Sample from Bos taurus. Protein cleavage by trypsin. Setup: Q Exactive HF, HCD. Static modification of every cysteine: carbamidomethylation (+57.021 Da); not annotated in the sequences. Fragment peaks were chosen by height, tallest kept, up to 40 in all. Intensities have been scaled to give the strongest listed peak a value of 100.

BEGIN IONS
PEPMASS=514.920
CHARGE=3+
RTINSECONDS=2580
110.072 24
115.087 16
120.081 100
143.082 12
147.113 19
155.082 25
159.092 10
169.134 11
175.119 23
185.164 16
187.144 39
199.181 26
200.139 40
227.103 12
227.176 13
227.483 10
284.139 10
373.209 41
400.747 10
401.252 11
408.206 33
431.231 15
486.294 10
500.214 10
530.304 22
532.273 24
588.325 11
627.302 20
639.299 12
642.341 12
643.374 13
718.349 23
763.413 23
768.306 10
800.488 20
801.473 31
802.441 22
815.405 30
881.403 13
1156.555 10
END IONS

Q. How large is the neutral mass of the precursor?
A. 1541.738 Da. Working: subtract the proton mass 1.00728 from the m/z, then multiply by 3.

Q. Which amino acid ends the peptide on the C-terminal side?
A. Lysine [K].

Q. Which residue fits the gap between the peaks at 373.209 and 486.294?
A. The gap amounts to 113.085; the matching residue is leucine or isoleucine (L/I) at residue mass 113.084.

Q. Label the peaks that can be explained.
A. 147.113 [y1]; 373.209 [y3]; 486.294 [y4]; 1156.555 [y9]; 627.302 [y10^2]; 143.082 [b2]; 115.087 [a2]; 110.072 [H immonium]; 120.081 [F immonium]

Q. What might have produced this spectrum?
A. AAFPCELMHLPEK
Certainty: 99%
Not ruled out: none

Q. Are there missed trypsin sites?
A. Missed cleavages: none.